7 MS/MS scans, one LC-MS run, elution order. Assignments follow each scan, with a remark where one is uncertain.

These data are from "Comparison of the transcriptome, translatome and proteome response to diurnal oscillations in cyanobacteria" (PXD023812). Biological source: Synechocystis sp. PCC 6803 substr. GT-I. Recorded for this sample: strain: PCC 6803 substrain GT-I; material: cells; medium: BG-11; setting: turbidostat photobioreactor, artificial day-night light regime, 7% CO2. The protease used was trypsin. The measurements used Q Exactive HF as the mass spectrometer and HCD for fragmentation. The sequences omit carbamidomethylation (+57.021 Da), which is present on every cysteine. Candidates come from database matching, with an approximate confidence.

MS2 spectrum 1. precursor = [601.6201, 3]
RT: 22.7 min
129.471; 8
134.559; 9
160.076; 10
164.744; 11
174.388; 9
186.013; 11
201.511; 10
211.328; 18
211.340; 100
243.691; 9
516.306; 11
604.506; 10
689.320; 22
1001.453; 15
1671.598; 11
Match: RMQEAAAQDLGAEQER (0.60); alternatively something else (0.40)
Peak labels:
689.320  y6
1001.453  b9

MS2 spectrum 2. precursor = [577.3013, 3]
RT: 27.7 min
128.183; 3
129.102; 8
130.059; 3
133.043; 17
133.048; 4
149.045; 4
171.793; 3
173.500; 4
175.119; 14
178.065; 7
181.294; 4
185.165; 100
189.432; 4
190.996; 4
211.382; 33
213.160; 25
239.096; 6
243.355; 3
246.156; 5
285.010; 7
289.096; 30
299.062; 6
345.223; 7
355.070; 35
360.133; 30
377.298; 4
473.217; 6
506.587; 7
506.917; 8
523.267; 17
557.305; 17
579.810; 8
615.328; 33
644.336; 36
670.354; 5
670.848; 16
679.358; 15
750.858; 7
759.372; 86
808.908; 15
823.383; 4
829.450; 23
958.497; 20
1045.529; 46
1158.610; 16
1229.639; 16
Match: LVCQALSEGKSPDVAR (0.99)
Modified residues: only the fixed ones; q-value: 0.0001
Peak labels:
133.043  C(cam) immonium
175.119  y1
185.165  a2
213.160  b2
246.156  y2
289.096  internal CQ
345.223  y3
360.133  internal CQA
473.217  internal CQAL
506.587  y14^3
506.917  y14^3 isotope
523.267  y10^2
557.305  y5
579.810  y11^2
615.328  y12^2
644.336  y6
670.354  y13-H2O^2
670.848  y13-NH3^2
679.358  y13^2
750.858  y14-NH3^2
759.372  y14^2
808.908  y15^2
829.450  y8
958.497  y9
1045.529  y10
1158.610  y11
1229.639  y12

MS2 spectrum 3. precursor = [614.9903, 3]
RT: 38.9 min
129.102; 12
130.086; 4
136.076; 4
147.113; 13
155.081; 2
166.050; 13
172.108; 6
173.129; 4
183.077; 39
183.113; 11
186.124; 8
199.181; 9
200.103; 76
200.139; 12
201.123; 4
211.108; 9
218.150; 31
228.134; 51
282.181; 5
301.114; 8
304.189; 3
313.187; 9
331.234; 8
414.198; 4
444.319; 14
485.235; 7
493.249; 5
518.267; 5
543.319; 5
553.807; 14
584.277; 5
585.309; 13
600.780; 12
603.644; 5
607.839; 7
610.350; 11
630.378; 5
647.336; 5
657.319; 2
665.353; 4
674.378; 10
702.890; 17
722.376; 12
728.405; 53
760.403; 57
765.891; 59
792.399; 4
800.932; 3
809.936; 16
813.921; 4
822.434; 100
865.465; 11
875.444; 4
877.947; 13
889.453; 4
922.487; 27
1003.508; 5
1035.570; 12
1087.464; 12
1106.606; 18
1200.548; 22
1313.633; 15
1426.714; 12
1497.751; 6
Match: AQLSNDEERVAADIIAK (0.99)
Modified residues: none; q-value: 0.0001
Peak labels:
129.102  y1-H2O
130.086  y1-NH3
147.113  y1
172.108  a2
183.077  b2-NH3
200.103  b2
200.139  y2-H2O
201.123  y2-NH3
218.150  y2
313.187  b3
331.234  y3
444.319  y4
543.319  y10^2
607.839  y11^2
630.378  y6
665.353  y12^2
722.376  y13^2
765.891  y14^2
813.921  y15-NH3^2
822.434  y15^2
877.947  y16-NH3^2
1426.714  y13-NH3

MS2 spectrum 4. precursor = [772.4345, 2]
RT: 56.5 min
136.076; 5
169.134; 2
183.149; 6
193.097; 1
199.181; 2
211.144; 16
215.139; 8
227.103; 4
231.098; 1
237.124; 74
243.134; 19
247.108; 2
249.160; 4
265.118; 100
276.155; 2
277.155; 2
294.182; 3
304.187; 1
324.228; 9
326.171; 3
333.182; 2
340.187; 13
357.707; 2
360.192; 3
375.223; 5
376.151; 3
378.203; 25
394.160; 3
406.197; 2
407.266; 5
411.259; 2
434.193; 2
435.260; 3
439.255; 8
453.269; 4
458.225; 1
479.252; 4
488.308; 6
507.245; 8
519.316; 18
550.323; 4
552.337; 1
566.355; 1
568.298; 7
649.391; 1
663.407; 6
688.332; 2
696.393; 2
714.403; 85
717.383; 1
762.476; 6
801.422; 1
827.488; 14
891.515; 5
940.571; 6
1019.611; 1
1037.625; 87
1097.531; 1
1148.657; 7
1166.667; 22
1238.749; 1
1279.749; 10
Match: TYIEPLIPEIVEK (0.99)
Modified residues: none; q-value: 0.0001
Peak labels:
136.076  Y immonium
183.149  internal PL-CO
211.144  internal PL
215.139  internal IE-CO
227.103  internal EP
237.124  a2
243.134  internal IE
247.108  b2-H2O
249.160  internal YI-CO
265.118  b2
276.155  y2
277.155  internal YI
324.228  internal PLI
340.187  internal IEP
357.707  y6^2
360.192  b3-H2O
375.223  y3
378.203  b3
406.197  internal YIE
439.255  internal PEIV
453.269  internal IEPL
479.252  a4
488.308  y4
507.245  b4
519.316  y9^2
550.323  internal PLIPE
568.298  internal PEIVE
663.407  internal PLIPEI
696.393  y6-H2O
714.403  y6
717.383  b6
827.488  y7
940.571  y8
1019.611  y9-H2O
1037.625  y9
1148.657  y10-H2O
1166.667  y10
1279.749  y11

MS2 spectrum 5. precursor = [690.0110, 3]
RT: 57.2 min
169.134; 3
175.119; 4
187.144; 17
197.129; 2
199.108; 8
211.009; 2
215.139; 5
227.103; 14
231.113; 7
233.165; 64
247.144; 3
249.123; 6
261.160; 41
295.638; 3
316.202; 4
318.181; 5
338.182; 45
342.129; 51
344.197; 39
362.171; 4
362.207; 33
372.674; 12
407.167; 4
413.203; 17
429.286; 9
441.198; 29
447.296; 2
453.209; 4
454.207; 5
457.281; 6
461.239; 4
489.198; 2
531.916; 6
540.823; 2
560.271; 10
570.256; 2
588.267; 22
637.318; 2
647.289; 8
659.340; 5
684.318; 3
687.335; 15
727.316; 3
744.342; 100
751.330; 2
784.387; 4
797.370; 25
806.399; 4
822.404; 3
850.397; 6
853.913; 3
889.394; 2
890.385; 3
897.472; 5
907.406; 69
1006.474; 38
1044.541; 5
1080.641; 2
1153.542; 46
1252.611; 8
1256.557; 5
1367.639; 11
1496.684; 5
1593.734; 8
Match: LFTLPEDVFVYPGHDYR (0.99)
Modified residues: none; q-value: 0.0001
Peak labels:
175.119  y1
187.144  internal TL-CO
197.129  internal TL-H2O
199.108  internal PE-CO
215.139  internal TL
227.103  internal PE
231.113  internal FT-H2O
233.165  a2
247.144  internal VF
249.123  internal FT
261.160  b2
295.638  y4^2
338.182  y2
342.129  internal PED
344.197  b3-H2O
362.171  internal DVF
362.207  b3
372.674  y6^2
407.167  internal PGHD
441.198  internal PEDV
453.209  y3
454.207  y7^2
457.281  b4-H2O
461.239  internal DVFV
588.267  internal PEDVF
647.289  y5
684.318  y11^2
687.335  internal PEDVFV
727.316  y6-NH3
744.342  y6
797.370  y13^2
853.913  y14^2
889.394  y7-H2O
890.385  y7-NH3
897.472  b8-H2O
907.406  y7
1006.474  y8
1044.541  b9-H2O
1153.542  y9
1252.611  y10
1367.639  y11
1496.684  y12
1593.734  y13

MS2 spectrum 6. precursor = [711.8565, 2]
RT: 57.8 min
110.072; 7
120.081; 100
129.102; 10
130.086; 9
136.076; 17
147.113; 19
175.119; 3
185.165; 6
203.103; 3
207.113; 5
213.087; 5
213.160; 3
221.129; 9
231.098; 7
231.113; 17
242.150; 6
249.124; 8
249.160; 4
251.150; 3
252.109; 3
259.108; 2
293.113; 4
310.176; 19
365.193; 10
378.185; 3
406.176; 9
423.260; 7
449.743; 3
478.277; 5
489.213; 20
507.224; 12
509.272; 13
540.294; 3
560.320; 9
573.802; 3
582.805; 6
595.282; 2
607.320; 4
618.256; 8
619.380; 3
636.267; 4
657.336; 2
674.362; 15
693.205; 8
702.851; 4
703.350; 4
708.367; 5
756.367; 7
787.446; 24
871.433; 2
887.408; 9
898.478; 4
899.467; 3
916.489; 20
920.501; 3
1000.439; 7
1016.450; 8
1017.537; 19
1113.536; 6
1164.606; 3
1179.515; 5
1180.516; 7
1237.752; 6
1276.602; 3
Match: (pyro)-QFFTELNHLYK (0.99)
Modified residues: cyclisation to pyroglutamate on the N-terminus; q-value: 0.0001
Peak labels:
110.072  H immonium
120.081  F immonium
129.102  y1-H2O
130.086  y1-NH3
136.076  Y immonium
147.113  y1
203.103  internal TE-CO
213.087  internal TE-H2O
221.129  internal FT-CO
231.098  internal TE
231.113  a2
249.124  internal FT
251.150  internal HL
252.109  internal NH
259.108  b2
310.176  y2
365.193  internal LNH
378.185  a3
406.176  b3
423.260  y3
449.743  y7-H2O^2
478.277  internal LNHL
489.213  b4-H2O
507.224  b4
509.272  y8^2
560.320  y4
573.802  y9-H2O^2
582.805  y9^2
618.256  b5-H2O
636.267  b5
657.336  y5-NH3
674.362  y5
702.851  precursor-H2O^2
703.350  precursor-H2O^2 isotope
787.446  y6
898.478  y7-H2O
899.467  y7-NH3
916.489  y7
1017.537  y8
1113.536  b9
1164.606  y9
1276.602  b10
Another precursor seems to contribute: AGLYEMSEAFFR [z=2] - y1 175.119, b3 242.150, y4 540.294, y6 756.367, y7 887.408, y8 1016.450, y9 1179.515

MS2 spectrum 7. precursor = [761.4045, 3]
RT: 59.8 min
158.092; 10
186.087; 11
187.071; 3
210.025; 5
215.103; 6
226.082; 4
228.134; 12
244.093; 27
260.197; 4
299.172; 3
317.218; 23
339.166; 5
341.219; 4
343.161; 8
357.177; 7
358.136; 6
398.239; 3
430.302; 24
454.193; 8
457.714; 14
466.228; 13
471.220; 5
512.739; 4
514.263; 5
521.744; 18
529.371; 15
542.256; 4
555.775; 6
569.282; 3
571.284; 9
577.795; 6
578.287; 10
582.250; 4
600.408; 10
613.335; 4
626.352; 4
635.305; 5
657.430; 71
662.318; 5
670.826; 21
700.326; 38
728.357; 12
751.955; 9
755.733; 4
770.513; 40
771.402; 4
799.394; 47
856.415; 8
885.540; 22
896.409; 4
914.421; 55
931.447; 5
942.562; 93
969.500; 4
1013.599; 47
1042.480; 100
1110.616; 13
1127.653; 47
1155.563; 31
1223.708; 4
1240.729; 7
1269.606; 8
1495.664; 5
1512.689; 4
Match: ADDRIEVDQLNAGDLGAVLGLK (0.99)
Modified residues: none; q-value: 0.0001
Peak labels:
158.092  internal NA-CO
186.087  internal NA
187.071  b2
215.103  internal VD
228.134  internal LN
244.093  internal DQ
260.197  y2
299.172  internal LNA
317.218  y3
341.219  internal LGAV
343.161  internal VDQ
357.177  internal DQL
358.136  internal NAGD
430.302  y4
457.714  b8^2
471.220  internal DQLN
512.739  b9-H2O^2
514.263  internal DRIE
521.744  b9^2
529.371  y5
569.282  b10-H2O^2
571.284  b5
578.287  b10^2
600.408  y6
635.305  b11^2
657.430  y7
662.318  b12-NH3^2
670.826  b12^2
700.326  b6
755.733  precursor-NH3^3
770.513  y8
771.402  a7
799.394  b7
885.540  y9
896.409  b8-H2O
914.421  b8
942.562  y10
1013.599  y11
1042.480  b9
1110.616  y12-NH3
1155.563  b10
1223.708  y13-NH3
1240.729  y13
1269.606  b11
1495.664  b14-NH3
1512.689  b14